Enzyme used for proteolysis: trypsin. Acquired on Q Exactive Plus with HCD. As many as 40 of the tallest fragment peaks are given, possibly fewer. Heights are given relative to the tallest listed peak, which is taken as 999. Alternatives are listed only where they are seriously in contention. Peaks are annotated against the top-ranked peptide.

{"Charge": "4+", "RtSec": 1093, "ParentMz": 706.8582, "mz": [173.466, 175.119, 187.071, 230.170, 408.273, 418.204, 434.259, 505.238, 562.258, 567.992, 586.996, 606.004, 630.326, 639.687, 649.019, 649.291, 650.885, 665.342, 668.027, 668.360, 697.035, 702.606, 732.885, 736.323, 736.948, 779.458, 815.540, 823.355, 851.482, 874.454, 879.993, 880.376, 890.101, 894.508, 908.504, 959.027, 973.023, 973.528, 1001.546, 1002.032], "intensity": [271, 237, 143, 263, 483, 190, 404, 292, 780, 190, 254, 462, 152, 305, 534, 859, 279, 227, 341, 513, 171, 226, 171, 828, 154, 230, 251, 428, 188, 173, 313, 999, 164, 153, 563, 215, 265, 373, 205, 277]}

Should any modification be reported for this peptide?
Yes, it bears a TMT 6/10/11-plex tag on the N-terminus, a TMT 6/10/11-plex tag on K1 and deamidation on N3.

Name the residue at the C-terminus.
That is arginine (R).

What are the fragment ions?
y10: 880.376
y7: 649.291
y8: 736.323
y6: 562.258
b14²⁺: 908.504
b15³⁺: 649.019
b16³⁺ 13C: 668.360
b3²⁺: 408.273
b14³⁺: 606.004
y9: 823.355
b7³⁺: 434.259
b15²⁺ 13C: 973.528
b16³⁺: 668.027
b13²⁺: 879.993
y5: 505.238
b7²⁺: 650.885
b15²⁺: 973.023
cleaved tag: 230.170
b13³⁺: 586.996
b3: 815.540
y1: 175.119
b10²⁺: 779.458
parent-NH3⁴⁺: 702.606
b12³⁺: 567.992
y4: 418.204
b12²⁺: 851.482
b17³⁺: 697.035
internal-GE: 187.071

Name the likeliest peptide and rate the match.
(tmt)-K(tmt)LN(deam)DRVDSIGSGGGEGSSSGSGGER (very strong, 99%)

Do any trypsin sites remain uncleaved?
After K1 and R5; 2 in total.